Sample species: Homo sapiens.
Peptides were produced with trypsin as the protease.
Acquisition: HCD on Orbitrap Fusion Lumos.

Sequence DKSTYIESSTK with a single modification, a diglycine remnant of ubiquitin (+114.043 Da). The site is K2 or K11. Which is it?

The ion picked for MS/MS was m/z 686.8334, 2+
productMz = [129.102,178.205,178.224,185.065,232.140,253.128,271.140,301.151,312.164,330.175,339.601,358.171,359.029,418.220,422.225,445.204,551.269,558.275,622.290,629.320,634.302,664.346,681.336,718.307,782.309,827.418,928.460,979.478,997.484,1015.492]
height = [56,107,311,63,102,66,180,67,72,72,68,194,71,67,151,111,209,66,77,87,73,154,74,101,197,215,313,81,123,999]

The fragment evidence, y7 at 827.418, y8 at 928.460 and y9 at 1015.492, agrees with K2 but not with K11. The position is K2, as in DK(gg)STYIESSTK.

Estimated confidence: confident, 99%
Identified fragments:
422.225,y4
551.269,y5
664.346,y6
827.418,y7
928.460,y8
1015.492,y9
629.320,y10++
358.171,b2
445.204,b3
129.102,y1-H2O
997.484,y9-H2O
330.175,a2